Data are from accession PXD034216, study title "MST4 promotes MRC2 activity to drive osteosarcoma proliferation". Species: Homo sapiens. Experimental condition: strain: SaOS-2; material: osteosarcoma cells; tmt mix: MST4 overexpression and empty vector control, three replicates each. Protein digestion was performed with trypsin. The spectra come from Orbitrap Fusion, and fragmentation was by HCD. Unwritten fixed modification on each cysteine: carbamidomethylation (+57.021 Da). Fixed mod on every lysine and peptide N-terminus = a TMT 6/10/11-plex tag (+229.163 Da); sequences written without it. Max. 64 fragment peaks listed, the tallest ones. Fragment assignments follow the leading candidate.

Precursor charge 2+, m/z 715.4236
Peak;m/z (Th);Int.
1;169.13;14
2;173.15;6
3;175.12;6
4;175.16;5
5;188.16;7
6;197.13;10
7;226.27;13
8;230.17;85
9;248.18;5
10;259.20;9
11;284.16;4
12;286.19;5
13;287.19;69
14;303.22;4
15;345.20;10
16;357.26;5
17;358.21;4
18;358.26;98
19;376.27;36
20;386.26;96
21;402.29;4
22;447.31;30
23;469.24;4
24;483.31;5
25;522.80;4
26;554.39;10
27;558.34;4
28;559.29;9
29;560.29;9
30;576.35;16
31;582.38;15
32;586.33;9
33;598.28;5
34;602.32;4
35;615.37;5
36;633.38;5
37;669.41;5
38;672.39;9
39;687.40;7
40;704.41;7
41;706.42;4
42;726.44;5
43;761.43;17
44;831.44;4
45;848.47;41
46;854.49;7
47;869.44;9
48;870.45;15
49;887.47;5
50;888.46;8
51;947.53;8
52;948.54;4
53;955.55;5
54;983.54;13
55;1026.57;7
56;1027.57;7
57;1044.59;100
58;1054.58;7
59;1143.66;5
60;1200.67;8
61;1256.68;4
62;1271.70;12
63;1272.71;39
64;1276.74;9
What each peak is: 376.27 = y1+ +K | 447.31 = y2+ +A | 576.35 = y3+ +E | 704.41 = y4+ +Q | 761.43 = y5+ +G | 848.47 = y6+ +S | 947.53 = y7+ +V | 1044.59 = y8+ +P | 522.80 = y8++ | 1143.66 = y9+ +V | 287.19 = b1+ +G | 386.26 = b2+ +V | 483.31 = b3+ +P | 582.38 = b4+ +V | 669.41 = b5+ +S | 726.44 = b6+ +G | 854.49 = b7+ +Q | 983.54 = b8+ +E | 1054.58 = b9+ +A | 558.34 = y3-H2O+ | 831.44 = y6-NH3+ | 1026.57 = y8-H2O+ | 259.20 = a1+ | 358.26 = a2+ | 554.39 = a4+ | 706.42 = precursor-H2O++ | 169.13 = int VP-CO | 197.13 = int VP | 284.16 = int PVS | 469.24 = int PVSGQ | 598.28 = int PVSGQE | 230.17 = tag ion | 1027.57 = y8-H2O+ isotope
Call: GVPVSGQEAK [firm, 99%]
Molecular formula: C57[13C]8H110N14[15N]2O19
Monoisotopic mass: 1428.8342 Da
Matched intensity: 75%
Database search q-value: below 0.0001
Measured neutral mass: 1428.833 Da
Stretches of unproven order: none